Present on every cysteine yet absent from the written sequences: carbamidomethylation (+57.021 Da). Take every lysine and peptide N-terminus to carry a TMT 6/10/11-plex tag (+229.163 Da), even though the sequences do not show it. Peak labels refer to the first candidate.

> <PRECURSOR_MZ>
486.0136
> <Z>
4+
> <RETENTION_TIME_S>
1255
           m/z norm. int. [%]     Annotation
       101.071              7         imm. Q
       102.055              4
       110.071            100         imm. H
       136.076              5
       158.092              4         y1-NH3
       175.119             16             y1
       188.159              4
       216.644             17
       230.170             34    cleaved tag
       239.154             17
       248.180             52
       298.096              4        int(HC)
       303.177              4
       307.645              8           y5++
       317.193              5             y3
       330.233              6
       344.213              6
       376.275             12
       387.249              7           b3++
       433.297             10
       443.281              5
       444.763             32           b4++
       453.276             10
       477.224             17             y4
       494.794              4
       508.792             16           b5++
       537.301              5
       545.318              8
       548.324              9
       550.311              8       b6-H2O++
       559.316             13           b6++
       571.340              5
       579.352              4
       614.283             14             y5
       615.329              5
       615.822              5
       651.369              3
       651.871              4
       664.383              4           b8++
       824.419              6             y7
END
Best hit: AKDDQTPLHCAAR, secure, 99%
Monoisotopic mass: 1940.0304 Da | Precursor mass error: -2.6 ppm | From protein: Ankyrin 1 (ANK1, A0A669D8U1) | Organism: Oreochromis niloticus | Precursor neutral mass: 1940.025 Da

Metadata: Sample from Oreochromis niloticus niloticus. Sample conditions: fraction: 10. The enzyme used for digestion was trypsin. Mass spectrometer: Q Exactive. Fragmentation method: HCD.